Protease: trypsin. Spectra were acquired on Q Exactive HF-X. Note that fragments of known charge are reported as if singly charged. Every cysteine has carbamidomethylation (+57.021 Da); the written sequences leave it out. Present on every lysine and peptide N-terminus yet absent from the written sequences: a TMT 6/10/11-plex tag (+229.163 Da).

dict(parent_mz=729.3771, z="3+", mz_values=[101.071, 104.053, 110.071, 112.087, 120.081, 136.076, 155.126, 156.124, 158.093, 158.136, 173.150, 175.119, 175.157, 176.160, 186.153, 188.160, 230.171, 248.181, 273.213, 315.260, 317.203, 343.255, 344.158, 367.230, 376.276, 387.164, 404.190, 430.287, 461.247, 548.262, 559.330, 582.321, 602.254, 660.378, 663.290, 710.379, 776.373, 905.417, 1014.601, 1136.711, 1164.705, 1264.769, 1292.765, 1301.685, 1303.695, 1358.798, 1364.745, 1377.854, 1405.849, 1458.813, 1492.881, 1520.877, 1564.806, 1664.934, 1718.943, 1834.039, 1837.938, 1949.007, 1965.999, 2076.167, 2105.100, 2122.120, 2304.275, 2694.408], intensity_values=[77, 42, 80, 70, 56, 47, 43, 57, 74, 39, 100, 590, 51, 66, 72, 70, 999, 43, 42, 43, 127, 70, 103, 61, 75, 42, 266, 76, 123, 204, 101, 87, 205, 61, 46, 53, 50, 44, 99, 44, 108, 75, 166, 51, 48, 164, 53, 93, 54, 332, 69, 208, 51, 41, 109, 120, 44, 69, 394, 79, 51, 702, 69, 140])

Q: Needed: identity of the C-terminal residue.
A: Arginine (R)

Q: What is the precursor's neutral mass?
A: The calculation (m/z − 1.00728) × 3 returns 2185.109 Da.

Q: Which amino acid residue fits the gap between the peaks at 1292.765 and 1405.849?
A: With a residue mass of 113.084, leucine or isoleucine (L/I) matches the gap of 113.084.

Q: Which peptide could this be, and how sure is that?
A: SIETFKQIDM(ox)DNDR (prob. 99%)

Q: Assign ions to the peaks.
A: 101.07 -> imm Q, 104.05 -> imm M, 112.09 -> imm R-NH3, 120.08 -> imm F, 158.09 -> y1-NH3, 175.12 -> y1, 230.17 -> whole tag, 317.20 -> b1, 387.16 -> y3-NH3, 404.19 -> y3, 430.29 -> b2, 559.33 -> b3, 602.25 -> y5-CH4SO, 660.38 -> b4, 1136.71 -> a6, 1164.71 -> b6, 1264.77 -> a7, 1292.77 -> b7, 1377.85 -> a8, 1405.85 -> b8, 1492.88 -> a9, 1520.88 -> b9, 1718.94 -> b11-CH4SO

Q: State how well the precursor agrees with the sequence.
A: The calculated m/z comes out at 729.3770, for an error of +0.2 ppm.

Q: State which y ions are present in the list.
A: y1 and y3.